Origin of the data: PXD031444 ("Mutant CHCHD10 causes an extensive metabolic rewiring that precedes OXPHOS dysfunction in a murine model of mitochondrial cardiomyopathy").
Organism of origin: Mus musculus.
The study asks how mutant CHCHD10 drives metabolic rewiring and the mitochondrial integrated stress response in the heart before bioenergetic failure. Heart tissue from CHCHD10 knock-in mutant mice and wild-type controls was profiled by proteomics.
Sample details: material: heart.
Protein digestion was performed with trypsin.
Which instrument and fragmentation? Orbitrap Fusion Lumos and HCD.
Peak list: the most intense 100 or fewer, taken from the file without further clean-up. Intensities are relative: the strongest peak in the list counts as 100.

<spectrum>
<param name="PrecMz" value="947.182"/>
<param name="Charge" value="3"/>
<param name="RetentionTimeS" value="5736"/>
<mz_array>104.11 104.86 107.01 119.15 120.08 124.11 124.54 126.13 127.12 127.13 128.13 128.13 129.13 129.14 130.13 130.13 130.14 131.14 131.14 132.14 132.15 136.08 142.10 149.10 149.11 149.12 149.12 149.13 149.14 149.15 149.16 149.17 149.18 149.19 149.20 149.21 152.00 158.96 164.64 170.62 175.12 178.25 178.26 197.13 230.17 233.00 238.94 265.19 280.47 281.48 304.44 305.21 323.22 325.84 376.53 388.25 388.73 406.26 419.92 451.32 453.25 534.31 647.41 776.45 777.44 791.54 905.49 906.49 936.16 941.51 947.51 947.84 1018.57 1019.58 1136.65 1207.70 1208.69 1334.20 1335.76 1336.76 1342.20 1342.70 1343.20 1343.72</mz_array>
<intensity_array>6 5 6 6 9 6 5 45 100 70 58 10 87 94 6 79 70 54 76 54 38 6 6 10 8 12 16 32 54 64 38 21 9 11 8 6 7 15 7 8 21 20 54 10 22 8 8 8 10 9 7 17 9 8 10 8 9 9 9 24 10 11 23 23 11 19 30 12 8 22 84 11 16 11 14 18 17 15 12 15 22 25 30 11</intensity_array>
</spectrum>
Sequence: [TMTpro]-TQLEELEDELQATEDAK[TMTpro]LR [secure]
Modifications: a TMTpro tag on the N-terminus and a TMTpro tag on K17
Monoisotopic mass: 2838.5108 Da
Matched intensity: 57%
Bonds covered: 11 of 18
Neutral mass: 2838.524 Da
Residues whose order the peaks leave open: E7-L10, T13-D15, A16-L18
Fragment assignments:
ion	m/z
reporter	126.13
reporter	127.12
reporter	127.13
reporter	128.13
reporter	128.13
reporter	129.13
reporter	129.14
reporter	130.13
reporter	130.13
reporter	130.14
reporter	131.14
reporter	131.14
reporter	132.14
reporter	132.15
y1+	175.12
intact tag	305.21
b1+	406.26
b2+	534.31
b3+	647.41
b4+	776.45
y4+	791.54
b5+	905.49
b5+ iso1	906.49
prec-NH3+++	941.51
b6+	1018.57
b6+ iso1	1019.58
y7+	1136.65
y8+	1207.70
y9+	1335.76
y9+ iso1	1336.76